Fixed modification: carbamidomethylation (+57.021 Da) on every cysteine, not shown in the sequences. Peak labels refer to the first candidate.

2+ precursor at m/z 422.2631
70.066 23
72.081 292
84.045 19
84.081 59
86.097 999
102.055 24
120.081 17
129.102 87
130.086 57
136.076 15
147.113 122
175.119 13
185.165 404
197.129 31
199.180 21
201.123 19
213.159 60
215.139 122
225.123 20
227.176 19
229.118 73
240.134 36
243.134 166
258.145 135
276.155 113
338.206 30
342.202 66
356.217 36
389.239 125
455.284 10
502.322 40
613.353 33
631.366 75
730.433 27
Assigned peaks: immonium V = 72.081 | immonium E-H2O = 84.045 | immonium K-NH3 = 84.081 | immonium L/I = 86.097 | immonium E = 102.055 | y1-H2O = 129.102 | y1-NH3 = 130.086 | y1 = 147.113 | a2 = 185.165 | internal LL-CO = 199.180 | internal VE-CO = 201.123 | b2 = 213.159 | internal EL-CO = 215.139 | internal EL-H2O = 225.123 | internal LL = 227.176 | internal VE = 229.118 | internal EL = 243.134 | y2-H2O = 258.145 | y2 = 276.155 | internal ELL-H2O = 338.206 | b3 = 342.202 | internal ELL = 356.217 | y3 = 389.239 | b4 = 455.284 | y4 = 502.322 | y5-H2O = 613.353 | y5 = 631.366 | y6 = 730.433
First choice: IVELLEK, probability 30%; else IVEILEK, probability 30%; else LVELLEK, probability 30%
I/L variants: identical fragment masses.
Measured neutral mass: 842.512 Da

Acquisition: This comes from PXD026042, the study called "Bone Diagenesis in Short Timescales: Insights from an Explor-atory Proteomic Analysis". The sample was prepared from Rattus rattus. The sample: material: limb bone; extract: acid-insoluble guanidine hydrochloride extract. The proteins were cleaved with trypsin. Data were collected on Q Exactive HF.